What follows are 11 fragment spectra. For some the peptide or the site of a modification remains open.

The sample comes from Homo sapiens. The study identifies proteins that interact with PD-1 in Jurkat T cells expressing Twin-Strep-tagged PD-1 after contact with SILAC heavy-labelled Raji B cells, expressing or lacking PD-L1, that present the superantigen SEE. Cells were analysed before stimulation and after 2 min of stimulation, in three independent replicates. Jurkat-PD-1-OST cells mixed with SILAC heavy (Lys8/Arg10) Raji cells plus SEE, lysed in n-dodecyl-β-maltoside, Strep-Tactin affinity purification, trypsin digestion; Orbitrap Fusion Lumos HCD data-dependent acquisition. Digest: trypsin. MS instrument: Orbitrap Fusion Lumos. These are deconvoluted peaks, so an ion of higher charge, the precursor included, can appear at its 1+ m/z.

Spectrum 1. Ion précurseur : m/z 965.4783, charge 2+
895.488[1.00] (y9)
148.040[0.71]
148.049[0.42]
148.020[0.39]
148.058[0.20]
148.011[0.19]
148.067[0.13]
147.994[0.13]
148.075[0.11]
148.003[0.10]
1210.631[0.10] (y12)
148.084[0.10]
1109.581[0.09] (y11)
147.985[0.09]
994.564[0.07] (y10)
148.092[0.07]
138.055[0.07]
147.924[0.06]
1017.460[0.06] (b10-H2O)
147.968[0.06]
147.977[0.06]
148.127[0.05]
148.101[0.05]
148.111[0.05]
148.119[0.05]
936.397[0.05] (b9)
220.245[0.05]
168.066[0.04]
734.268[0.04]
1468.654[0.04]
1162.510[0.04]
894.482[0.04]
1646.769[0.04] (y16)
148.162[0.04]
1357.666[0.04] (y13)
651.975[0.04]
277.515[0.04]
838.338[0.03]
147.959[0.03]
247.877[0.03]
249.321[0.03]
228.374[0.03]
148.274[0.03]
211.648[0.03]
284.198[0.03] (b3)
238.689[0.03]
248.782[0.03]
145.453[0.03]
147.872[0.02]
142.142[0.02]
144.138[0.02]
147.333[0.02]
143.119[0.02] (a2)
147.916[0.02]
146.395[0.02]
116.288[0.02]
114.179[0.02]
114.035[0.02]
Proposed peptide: GLLSDSM[Oxidation]TDVPVDTGVAAR[Label:13C(6)15N(4)] [likely]
Observed mass: 1928.942 Da

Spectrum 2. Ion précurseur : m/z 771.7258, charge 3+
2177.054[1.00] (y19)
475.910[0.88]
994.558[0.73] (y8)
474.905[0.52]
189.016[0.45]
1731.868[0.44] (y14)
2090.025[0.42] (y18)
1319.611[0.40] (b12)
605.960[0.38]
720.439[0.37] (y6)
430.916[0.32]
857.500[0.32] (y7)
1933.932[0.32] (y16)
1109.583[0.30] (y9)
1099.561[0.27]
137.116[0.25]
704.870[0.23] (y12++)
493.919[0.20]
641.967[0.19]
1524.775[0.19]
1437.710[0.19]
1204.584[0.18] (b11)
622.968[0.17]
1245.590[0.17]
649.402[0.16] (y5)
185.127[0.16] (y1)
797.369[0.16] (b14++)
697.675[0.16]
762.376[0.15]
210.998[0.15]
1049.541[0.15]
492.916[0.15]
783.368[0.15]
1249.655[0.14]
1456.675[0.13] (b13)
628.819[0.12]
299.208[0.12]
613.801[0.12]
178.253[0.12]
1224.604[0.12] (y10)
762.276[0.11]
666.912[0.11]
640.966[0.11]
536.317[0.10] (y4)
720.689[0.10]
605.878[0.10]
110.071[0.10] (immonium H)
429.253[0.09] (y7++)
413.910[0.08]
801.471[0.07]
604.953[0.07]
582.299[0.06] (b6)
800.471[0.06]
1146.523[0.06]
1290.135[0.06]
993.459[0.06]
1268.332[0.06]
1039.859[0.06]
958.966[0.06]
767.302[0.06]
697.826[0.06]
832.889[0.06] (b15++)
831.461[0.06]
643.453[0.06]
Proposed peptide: K[Label:13C(6)15N(2)]SGVSDHWALDDHHALHLTR[Label:13C(6)15N(4)] [near certain]
Monoisotopic mass: 2312.1529 Da | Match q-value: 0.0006 | Species: Homo sapiens | Observed mass: 2312.156 Da | Order not fixed by the main ion series: G3-V4, S5-D6, H7-W8, A9-L10, H17-T19

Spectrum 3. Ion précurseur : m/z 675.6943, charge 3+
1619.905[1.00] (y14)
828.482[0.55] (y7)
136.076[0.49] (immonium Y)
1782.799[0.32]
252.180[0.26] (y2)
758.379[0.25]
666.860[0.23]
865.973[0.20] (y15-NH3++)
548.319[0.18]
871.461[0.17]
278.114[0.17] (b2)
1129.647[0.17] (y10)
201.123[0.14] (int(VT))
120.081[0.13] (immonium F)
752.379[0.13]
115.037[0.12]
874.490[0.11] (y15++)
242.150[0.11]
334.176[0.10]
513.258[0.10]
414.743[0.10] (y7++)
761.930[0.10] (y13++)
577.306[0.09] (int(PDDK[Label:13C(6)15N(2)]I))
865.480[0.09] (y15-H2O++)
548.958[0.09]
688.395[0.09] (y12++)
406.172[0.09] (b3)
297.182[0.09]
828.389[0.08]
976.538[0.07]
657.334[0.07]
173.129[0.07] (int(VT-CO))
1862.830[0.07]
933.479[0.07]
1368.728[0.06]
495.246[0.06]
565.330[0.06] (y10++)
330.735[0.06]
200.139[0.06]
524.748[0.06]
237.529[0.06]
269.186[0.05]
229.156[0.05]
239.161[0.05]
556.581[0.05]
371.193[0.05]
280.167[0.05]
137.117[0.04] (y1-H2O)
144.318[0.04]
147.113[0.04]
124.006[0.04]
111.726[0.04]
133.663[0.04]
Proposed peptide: YNQPFFVTSLPDDK[Label:13C(6)15N(2)]IPK[Label:13C(6)15N(2)] [very likely]
Monoisotopic mass: 2024.0590 Da | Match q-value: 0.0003 | Species: Homo sapiens | Observed mass: 2024.061 Da | Order not fixed by the main ion series: Y1-N2, F6-V7, T8-L10, P11-I15, P16-K17

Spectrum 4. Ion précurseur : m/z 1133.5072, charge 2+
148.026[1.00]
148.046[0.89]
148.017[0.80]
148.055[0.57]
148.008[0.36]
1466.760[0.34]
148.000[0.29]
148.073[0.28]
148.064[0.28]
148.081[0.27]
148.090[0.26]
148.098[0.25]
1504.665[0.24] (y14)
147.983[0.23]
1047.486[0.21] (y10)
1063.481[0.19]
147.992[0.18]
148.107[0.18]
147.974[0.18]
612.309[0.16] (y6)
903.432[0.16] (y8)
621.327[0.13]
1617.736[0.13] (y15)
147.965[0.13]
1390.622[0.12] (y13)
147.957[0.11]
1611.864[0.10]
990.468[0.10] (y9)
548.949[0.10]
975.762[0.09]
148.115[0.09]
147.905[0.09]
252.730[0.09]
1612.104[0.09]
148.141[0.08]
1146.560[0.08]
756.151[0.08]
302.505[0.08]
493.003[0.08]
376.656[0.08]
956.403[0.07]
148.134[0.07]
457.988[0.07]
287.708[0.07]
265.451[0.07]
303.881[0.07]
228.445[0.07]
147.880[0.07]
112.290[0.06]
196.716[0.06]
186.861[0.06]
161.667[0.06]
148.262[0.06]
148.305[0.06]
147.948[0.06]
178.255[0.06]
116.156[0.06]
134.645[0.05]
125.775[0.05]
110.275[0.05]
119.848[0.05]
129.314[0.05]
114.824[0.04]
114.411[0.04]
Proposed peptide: AFEDWLNDDLGSYQGAQGNR[Label:13C(6)15N(4)] [very likely]
Monoisotopic mass: 2264.9962 Da | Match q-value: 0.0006 | Species: Homo sapiens | Observed mass: 2265.000 Da | Order not fixed by the main ion series: A1-W5, D8-L10, Y13-Q14, G15-R20

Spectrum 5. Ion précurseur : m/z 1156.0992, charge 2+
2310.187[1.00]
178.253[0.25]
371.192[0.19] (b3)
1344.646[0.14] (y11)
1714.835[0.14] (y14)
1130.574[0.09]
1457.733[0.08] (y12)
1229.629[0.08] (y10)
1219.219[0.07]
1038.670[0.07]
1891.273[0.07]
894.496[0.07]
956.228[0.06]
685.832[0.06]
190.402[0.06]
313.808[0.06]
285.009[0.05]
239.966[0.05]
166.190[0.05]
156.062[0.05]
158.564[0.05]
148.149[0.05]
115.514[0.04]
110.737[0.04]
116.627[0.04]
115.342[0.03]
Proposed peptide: IQEIIEQLDVTTSEYEK[Label:13C(6)15N(2)]EK[Label:13C(6)15N(2)] [very likely]
Monoisotopic mass: 2310.1813 Da | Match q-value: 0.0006 | Species: Homo sapiens | Observed mass: 2310.184 Da | Order not fixed by the main ion series: I1-E3, E6-Q7, V10-K19

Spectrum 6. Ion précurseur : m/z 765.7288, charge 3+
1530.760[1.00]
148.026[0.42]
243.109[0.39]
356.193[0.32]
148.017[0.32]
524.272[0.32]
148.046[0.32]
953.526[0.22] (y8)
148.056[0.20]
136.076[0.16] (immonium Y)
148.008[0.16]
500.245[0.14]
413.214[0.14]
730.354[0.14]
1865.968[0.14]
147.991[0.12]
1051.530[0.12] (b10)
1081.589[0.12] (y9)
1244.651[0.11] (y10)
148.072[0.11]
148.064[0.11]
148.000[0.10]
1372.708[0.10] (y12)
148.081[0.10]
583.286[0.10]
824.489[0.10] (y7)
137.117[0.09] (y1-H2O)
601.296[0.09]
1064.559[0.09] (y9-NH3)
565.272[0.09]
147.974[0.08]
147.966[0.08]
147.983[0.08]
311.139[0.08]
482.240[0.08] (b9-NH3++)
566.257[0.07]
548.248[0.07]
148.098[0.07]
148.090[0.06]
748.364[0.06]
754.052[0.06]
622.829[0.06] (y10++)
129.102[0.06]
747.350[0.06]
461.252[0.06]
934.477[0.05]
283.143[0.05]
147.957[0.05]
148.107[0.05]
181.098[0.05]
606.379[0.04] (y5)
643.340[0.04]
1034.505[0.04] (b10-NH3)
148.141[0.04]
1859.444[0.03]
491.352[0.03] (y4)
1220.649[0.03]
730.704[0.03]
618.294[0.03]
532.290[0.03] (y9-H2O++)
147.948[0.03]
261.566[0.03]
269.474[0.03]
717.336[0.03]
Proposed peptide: K[Label:13C(6)15N(2)]QTIDNSQGAYQEAFDISK[Label:13C(6)15N(2)]K[Label:13C(6)15N(2)] [very likely]
Monoisotopic mass: 2294.1605 Da | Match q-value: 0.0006 | Species: Homo sapiens | Observed mass: 2294.165 Da | Order not fixed by the main ion series: K1-Q8, G9-A10, A14-F15, I17-K20

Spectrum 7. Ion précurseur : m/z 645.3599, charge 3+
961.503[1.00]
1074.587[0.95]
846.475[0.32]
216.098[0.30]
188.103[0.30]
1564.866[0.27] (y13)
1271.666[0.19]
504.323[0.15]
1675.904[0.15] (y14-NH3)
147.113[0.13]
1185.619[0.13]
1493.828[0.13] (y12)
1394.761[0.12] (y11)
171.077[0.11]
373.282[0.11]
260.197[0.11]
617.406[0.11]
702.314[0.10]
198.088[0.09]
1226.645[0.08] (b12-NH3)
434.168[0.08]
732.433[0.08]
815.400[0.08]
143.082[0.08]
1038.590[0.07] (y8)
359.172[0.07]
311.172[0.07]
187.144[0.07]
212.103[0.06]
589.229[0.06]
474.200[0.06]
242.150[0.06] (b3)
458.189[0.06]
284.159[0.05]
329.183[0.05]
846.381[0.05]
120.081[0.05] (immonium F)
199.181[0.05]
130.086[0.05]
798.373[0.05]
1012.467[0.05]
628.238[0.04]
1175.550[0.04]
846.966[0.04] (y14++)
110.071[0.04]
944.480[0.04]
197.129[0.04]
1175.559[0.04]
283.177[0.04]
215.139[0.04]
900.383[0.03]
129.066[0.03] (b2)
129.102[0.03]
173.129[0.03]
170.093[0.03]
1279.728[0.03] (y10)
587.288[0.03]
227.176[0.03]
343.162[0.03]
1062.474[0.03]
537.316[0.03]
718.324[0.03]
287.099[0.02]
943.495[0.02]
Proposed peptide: GALQAVDQLSLFR[Label:13C(6)15N(4)]PLC[Carbamidomethyl]K[Label:13C(6)15N(2)] [very likely]
Monoisotopic mass: 1933.0574 Da | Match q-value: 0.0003 | Species: Homo sapiens | Observed mass: 1933.058 Da | Order not fixed by the main ion series: G1-A2, Q8-L9, S10-K17

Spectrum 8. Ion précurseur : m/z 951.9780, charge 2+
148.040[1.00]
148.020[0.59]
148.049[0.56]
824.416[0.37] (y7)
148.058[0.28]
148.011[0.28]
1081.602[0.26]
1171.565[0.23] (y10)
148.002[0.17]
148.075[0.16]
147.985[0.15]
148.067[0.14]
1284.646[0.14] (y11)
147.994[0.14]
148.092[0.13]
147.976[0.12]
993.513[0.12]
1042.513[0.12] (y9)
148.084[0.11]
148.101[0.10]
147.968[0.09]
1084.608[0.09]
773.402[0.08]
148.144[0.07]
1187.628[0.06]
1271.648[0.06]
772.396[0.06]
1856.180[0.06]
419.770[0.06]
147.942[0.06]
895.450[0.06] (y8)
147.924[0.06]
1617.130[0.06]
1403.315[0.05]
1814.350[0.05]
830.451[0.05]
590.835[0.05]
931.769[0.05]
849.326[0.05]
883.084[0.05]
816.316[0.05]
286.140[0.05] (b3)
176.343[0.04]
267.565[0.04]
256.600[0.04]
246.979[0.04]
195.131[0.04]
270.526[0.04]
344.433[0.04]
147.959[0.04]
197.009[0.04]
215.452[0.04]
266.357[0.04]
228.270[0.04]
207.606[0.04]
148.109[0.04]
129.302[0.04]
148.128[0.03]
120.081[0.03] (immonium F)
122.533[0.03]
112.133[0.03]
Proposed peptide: GEVFSVLEFAPSNHSFK[Label:13C(6)15N(2)] [very likely]
Monoisotopic mass: 1901.9403 Da | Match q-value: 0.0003 | Species: Homo sapiens | Observed mass: 1901.941 Da | Order not fixed by the main ion series: G1-V3, F4-V6, P11-K17

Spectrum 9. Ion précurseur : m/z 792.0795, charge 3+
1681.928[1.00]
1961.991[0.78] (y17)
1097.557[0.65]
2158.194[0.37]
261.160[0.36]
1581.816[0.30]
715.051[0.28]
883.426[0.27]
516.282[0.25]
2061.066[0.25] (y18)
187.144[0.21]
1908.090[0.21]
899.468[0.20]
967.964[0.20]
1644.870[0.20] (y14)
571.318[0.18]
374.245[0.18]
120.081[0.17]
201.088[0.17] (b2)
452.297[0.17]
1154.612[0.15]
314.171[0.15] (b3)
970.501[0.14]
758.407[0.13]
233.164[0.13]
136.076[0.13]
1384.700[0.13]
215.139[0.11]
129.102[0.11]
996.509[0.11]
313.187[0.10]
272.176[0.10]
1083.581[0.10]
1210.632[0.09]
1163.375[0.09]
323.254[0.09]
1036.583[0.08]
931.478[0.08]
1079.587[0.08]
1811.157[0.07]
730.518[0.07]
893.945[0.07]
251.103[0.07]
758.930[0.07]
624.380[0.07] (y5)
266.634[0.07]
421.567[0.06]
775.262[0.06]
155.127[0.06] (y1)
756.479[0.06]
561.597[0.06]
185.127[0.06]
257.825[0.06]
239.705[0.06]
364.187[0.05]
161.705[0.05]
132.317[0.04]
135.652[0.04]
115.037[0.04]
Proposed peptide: EAIVTSEELGQDLEHVEVLQK[Label:13C(6)15N(2)] [toss-up]
Observed mass: 2373.217 Da

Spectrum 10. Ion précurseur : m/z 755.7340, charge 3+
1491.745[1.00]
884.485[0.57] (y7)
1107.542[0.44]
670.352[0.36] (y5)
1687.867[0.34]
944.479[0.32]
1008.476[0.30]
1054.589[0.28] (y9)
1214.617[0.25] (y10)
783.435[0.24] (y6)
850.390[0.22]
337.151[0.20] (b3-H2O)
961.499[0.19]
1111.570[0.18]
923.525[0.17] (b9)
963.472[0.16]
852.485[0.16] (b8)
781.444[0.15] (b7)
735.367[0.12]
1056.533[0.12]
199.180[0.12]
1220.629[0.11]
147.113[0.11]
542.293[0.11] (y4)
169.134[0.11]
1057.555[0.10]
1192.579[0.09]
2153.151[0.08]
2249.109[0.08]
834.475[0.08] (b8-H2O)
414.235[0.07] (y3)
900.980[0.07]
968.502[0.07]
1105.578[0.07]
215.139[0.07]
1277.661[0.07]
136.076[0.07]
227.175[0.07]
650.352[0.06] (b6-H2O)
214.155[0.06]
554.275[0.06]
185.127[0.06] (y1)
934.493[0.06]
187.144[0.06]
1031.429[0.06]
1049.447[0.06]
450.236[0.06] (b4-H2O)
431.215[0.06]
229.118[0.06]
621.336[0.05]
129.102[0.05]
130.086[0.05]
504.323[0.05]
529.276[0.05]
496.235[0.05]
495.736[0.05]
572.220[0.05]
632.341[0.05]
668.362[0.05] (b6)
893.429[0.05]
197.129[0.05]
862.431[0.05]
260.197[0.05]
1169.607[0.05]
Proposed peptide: EPQLSLLAAQC[Carbamidomethyl]GLTLQQTQR[Label:13C(6)15N(4)] [near certain]
Monoisotopic mass: 2264.1822 Da | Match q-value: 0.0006 | Species: Homo sapiens | Observed mass: 2264.180 Da | Order not fixed by the main ion series: E1-L6, G12-L13, T18-Q19

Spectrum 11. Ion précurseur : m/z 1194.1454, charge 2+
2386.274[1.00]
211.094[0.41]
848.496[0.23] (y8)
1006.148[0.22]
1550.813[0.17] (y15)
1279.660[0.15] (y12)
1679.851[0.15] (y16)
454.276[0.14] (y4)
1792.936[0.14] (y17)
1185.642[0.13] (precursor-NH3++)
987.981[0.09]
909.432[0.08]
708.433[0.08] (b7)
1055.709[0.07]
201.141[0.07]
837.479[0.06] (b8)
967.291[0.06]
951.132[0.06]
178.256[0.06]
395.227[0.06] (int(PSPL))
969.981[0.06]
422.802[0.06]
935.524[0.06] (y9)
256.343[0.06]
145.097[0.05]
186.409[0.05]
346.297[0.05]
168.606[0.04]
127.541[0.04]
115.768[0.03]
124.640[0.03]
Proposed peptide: TPSPLVLEGTIEQSSPPLSPTTK[Label:13C(6)15N(2)] [very likely]
Monoisotopic mass: 2386.2723 Da | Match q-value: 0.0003 | Species: Homo sapiens | Observed mass: 2386.276 Da | Order not fixed by the main ion series: T1-V6, G9-I11, E12-S14, P16-S19, P20-K23